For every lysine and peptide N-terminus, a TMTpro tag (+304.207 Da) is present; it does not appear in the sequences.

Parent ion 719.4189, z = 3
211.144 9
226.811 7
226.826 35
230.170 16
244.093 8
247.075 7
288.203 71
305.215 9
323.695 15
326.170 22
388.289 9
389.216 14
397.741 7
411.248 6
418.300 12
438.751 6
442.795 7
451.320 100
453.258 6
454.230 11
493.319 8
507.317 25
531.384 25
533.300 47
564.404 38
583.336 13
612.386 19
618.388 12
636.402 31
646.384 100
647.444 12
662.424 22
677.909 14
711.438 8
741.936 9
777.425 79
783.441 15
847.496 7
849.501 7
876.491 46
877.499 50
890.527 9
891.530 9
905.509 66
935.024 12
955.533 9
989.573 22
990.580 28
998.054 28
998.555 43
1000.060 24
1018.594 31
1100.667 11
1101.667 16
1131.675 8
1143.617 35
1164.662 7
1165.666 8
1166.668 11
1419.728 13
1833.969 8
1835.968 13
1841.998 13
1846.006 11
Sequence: KFEPLMQTLGDLR, probability 0.90
Theoretical neutral mass: 2155.2320 Da
Error: +1.3 ppm
Matched intensity: 15%
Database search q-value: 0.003
Measured neutral mass: 2155.235 Da
Ion assignments:
211.144 9 ?
226.811 7 ?
226.826 35 ?
230.170 16 ?
244.093 8 ?
247.075 7 ?
288.203 71 y(2)
305.215 9 whole tag
323.695 15 ?
326.170 22 ?
388.289 9 ?
389.216 14 ?
397.741 7 ?
411.248 6 ?
418.300 12 ?
438.751 6 ?
442.795 7 b(2) 2+
451.320 100 ?
453.258 6 ?
454.230 11 ?
493.319 8 ?
507.317 25 b(3) 2+
531.384 25 ?
533.300 47 ?
564.404 38 ?
583.336 13 ?
612.386 19 b(5) 2+
618.388 12 ?
636.402 31 ?
646.384 100 ?
647.444 12 ?
662.424 22 ?
677.909 14 b(6) 2+
711.438 8 ?
741.936 9 b(7) 2+
777.425 79 ?
783.441 15 ?
847.496 7 ?
849.501 7 ?
876.491 46 ?
877.499 50 ?
890.527 9 ?
891.530 9 ?
905.509 66 ?
935.024 12 b(11) 2+
955.533 9 ?
989.573 22 ?
990.580 28 ?
998.054 28 ?
998.555 43 ?
1000.060 24 ?
1018.594 31 ?
1100.667 11 ?
1101.667 16 ?
1131.675 8 ?
1143.617 35 y(10)
1164.662 7 ?
1165.666 8 ?
1166.668 11 ?
1419.728 13 y(12)
1833.969 8 ?
1835.968 13 ?
1841.998 13 ?
1846.006 11 ?
Probable co-eluting peptide: LIMDQIILQM[+15.9949]GQK, charge 3, m/z 719.09; its peaks: 451.320 y(1); 531.384 b(2); 636.402 y(3); 662.424 b(3); 905.509 b(5); 1018.594 b(6); 1131.675 b(7)

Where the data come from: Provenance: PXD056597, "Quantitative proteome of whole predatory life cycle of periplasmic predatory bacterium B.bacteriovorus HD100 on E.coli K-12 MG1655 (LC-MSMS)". The sample material stems from Bdellovibrio bacteriovorus HD100. Proteolysis was carried out with trypsin. The mass spectrometer used for acquisition was Orbitrap Fusion Lumos.